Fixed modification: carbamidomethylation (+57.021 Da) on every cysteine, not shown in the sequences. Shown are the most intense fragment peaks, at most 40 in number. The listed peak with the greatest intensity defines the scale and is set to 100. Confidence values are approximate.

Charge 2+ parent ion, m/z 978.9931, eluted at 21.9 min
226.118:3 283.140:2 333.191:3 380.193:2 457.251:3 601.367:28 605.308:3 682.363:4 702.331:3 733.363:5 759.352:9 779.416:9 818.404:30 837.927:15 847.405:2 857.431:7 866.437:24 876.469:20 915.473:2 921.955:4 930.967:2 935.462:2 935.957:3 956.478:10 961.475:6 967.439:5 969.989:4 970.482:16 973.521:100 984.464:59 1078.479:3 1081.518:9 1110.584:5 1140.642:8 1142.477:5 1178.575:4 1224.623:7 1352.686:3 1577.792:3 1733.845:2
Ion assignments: {"457.251": "y4", "682.363": "y6", "779.416": "y7", "876.469": "y8", "973.521": "y9", "1110.584": "y10", "1224.623": "y12", "1352.686": "y13", "1577.792": "y15", "837.927": "y16++", "866.437": "y17++", "226.118": "b2", "283.140": "b3", "380.193": "b4", "605.308": "b6", "733.363": "b7", "847.405": "b9", "984.464": "b10", "1081.518": "b11", "1178.575": "b12", "857.431": "b17++", "921.955": "y18-NH3++", "967.439": "b10-NH3", "969.989": "parent-H2O++", "970.482": "parent-NH3++"}
Possible peptides:
  PQGPPQQGGHPPPPQGRPQ [99%]
Modifications: none | Chemical formula: C85H129N29O25 | Calculated monoisotopic mass: 1955.9714 Da | Error: +0.1 ppm | Explained intensity: 73% | Bond coverage: 12 of 18 | Taxon: Homo sapiens | Precursor neutral mass: 1955.972 Da | Residues whose order the peaks leave open: P1-Q2, P5-Q6, P14-Q15, G16-R17, P18-Q19

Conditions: The sample material stems from Homo sapiens. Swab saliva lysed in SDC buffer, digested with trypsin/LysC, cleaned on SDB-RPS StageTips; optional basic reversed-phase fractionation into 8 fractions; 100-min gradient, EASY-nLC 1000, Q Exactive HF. Recorded for this sample: material: saliva; clinical group: healthy; fraction: 6. Which fragmentation method? HCD.